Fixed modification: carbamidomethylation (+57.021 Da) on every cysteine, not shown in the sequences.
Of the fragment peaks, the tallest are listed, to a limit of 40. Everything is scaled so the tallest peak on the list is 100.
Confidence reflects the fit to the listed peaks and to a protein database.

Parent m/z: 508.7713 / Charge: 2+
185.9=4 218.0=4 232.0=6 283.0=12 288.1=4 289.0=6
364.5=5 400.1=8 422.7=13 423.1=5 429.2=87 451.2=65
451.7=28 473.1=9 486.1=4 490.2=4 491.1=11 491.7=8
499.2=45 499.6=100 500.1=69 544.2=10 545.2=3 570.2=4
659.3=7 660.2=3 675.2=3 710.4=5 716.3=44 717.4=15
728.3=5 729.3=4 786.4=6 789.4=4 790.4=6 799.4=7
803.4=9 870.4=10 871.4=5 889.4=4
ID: DGKGDALAAAK
Estimated confidence: very strong
Chemical formula: C42H73N13O16; Calculated monoisotopic mass: 1015.5298 Da; Precursor mass error: -1.7 ppm; Neutral mass: 1015.528 Da; Residues whose order the peaks leave open: L7-A8
Ion assignments:
185.9=4 [?] 218.0=4 [y(2)] 232.0=6 [?] 283.0=12 [b(3)-H2O] 288.1=4 [?] 289.0=6 [y(3)]
364.5=5 [?] 400.1=8 [?] 422.7=13 [y(9)++] 423.1=5 [?] 429.2=87 [?] 451.2=65 [y(10)++]
451.7=28 [?] 473.1=9 [b(5)] 486.1=4 [?] 490.2=4 [?] 491.1=11 [?] 491.7=8 [?]
499.2=45 [?] 499.6=100 [precursor-H2O++] 500.1=69 [?] 544.2=10 [b(6)] 545.2=3 [b(6) M+1] 570.2=4 [?]
659.3=7 [y(7)] 660.2=3 [y(7) M+1] 675.2=3 [?] 710.4=5 [b(8)-H2O] 716.3=44 [y(8)] 717.4=15 [y(8) M+1]
728.3=5 [b(8)] 729.3=4 [?] 786.4=6 [?] 789.4=4 [?] 790.4=6 [?] 799.4=7 [b(9)]
803.4=9 [?] 870.4=10 [b(10)] 871.4=5 [b(10) M+1] 889.4=4 [?]

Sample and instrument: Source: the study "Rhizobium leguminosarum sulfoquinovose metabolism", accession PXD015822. The analysed material came from Rhizobium cf. leguminosarum. The study examines how Rhizobium leguminosarum metabolises sulfoquinovose by comparing whole-cell proteomes of cultures grown with and without sulfoquinovose. Five biological replicates per growth condition were analysed by label-free quantification. Sample conditions: material: whole cell lysate; treatment: sulfoquinovose. The protease used was trypsin. Precursors were fragmented using CID; instrument: LTQ Orbitrap Elite. Fragments were measured at unit resolution, so match them within 0.5 m/z.